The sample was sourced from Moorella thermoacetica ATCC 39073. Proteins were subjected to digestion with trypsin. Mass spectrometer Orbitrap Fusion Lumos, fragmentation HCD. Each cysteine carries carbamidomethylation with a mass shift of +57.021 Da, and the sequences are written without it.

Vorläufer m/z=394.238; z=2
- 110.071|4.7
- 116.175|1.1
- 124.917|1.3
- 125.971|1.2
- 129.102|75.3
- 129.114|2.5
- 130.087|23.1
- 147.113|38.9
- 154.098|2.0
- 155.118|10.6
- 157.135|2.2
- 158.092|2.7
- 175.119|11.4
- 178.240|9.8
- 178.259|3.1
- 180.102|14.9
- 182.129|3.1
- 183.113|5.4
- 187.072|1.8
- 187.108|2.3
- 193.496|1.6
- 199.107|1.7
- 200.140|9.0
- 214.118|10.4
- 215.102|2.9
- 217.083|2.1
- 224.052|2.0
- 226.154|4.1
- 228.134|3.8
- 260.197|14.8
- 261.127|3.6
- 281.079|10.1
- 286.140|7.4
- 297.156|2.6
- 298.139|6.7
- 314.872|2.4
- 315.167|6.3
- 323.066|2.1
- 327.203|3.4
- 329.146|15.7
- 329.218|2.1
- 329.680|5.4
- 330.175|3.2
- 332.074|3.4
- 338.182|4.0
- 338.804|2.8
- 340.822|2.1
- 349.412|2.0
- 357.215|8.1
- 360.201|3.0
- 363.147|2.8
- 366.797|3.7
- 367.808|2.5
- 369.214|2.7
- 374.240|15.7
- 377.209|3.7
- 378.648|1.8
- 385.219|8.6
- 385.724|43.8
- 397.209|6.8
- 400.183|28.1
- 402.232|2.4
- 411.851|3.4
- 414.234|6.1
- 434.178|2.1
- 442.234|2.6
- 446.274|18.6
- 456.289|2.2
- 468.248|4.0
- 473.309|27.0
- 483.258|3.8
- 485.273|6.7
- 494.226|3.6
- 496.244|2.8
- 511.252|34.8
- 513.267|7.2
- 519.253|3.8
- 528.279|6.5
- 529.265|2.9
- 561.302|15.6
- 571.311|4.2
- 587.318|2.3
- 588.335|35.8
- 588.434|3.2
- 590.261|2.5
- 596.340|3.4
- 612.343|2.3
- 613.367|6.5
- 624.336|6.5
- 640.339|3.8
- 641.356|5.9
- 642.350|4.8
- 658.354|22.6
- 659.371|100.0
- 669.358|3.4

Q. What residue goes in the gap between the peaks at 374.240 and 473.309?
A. The interval measures 99.069 and matches valine (V), residue mass 99.068.

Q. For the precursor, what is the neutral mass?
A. Subtract 1.00728 from the m/z and multiply the result by 2: 786.461 Da.

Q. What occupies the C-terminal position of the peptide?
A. K = lysine.

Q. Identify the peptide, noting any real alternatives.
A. KADVNIK
Estimated confidence: 0.99
Could also be: none

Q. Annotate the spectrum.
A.
| m/z | ion |
|---|---|
| 129.102 | y1-18 |
| 130.087 | y1-17 |
| 147.113 | y1 |
| 182.129 | b2-18 |
| 183.113 | b2-17 |
| 187.072 | int AD |
| 187.108 | int DV-28 |
| 199.107 | b4-17^2 |
| 200.140 | b2 |
| 214.118 | int VN |
| 215.102 | int DV |
| 228.134 | int NI |
| 260.197 | y2 |
| 286.140 | int ADV |
| 297.156 | b3-18 |
| 298.139 | b3-17 |
| 315.167 | b3 |
| 327.203 | int VNI |
| 329.146 | int DVN |
| 357.215 | y3-17 |
| 374.240 | y3 |
| 385.724 | p-17^2 |
| 397.209 | b4-17 |
| 400.183 | int ADVN |
| 414.234 | b4 |
| 442.234 | int DVNI |
| 473.309 | y4 |
| 511.252 | b5-17 |
| 528.279 | b5 |
| 571.311 | y5-17 |
| 588.335 | y5 |
| 613.367 | a6 |
| 624.336 | b6-17 |
| 641.356 | b6 |
| 642.350 | y6-17 |
| 659.371 | y6 |

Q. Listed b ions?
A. b2, b3, b4, b5 and b6.

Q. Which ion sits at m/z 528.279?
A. m/z 528.279 is assigned as b5, that is, the first 5 residues (KADVN), charge 1+.